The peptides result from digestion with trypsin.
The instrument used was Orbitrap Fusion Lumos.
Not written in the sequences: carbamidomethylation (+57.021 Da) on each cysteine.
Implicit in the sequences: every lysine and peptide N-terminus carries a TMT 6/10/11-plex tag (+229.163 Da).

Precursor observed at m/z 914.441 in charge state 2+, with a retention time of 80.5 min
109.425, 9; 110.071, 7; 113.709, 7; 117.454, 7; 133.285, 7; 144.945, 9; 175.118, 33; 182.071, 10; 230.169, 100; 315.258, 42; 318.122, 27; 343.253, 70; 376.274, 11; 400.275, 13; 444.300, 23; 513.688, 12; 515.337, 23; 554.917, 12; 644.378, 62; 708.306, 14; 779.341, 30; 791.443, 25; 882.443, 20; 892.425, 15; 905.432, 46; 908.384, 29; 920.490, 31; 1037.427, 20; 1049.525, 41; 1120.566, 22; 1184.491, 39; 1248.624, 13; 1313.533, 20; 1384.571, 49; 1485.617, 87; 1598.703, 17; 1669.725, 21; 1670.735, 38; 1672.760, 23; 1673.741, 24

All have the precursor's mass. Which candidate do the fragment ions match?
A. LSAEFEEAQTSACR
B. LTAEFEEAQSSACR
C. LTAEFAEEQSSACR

Select B (LTAEFEEAQSSACR).

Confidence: firm, 99%
Identified fragments: 175.118 (y1); 708.306 (y6); 779.341 (y7); 908.384 (y8); 1037.427 (y9); 1184.491 (y10); 1313.533 (y11); 1384.571 (y12); 1485.617 (y13); 343.253 (b1); 444.300 (b2); 515.337 (b3); 644.378 (b4); 791.443 (b5); 920.490 (b6); 1049.525 (b7); 1120.566 (b8); 1248.624 (b9); 318.122 (y2-NH3); 315.258 (a1); 905.432 (precursor-H2O++); 230.169 (whole tag)